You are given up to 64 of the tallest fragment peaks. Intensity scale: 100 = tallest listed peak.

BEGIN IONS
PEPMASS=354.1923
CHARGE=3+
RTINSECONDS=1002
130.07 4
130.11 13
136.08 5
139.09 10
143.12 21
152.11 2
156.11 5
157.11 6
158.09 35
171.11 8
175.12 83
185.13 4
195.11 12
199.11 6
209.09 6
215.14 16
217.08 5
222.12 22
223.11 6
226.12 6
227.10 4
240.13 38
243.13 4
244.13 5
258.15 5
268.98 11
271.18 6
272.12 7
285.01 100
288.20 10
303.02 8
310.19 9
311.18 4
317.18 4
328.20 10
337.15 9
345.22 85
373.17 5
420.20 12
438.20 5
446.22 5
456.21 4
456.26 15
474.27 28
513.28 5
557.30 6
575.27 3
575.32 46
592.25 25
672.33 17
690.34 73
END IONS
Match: LEKDTEGLR (99%)
PTMs: none; Chemical formula: C44H77N13O17; Monoisotopic mass: 1059.5560 Da; Error: -0.9 ppm; Matched intensity: 63%; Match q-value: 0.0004; Protein match: Apolipoprotein A-I (APOA1, A0A9L0RR06); Location: 98-106; Taxon: Equus caballus; Precursor neutral mass: 1059.555 Da
Annotation: 345.22 [y3], 175.12 [y1], 690.34 [y6], 575.32 [y5], 240.13 [EK-H2O internal], 158.09 [y1-NH3], 474.27 [y4], 143.12 [GL-CO internal], 672.33 [y6-H2O], 215.14 [a2], 456.26 [y4-H2O], 288.20 [y2], 328.20 [y3-NH3], 171.11 [GL internal], 157.11 [y1-H2O], 557.30 [y5-H2O], 271.18 [y2-NH3], 217.08 [DT internal], 244.13 [KD internal], 258.15 [EK internal], 373.17 [EKD internal], 243.13 [b2]

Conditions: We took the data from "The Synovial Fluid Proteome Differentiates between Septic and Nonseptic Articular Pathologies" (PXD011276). Origin (species): Equus caballus. Conditions of this sample: material: synovial fluid; health: osteochondrosis; extract: ProteoMiner low-abundance protein enrichment, on-bead tryptic digest. The digestion used trypsin. The spectra were recorded on Q Exactive.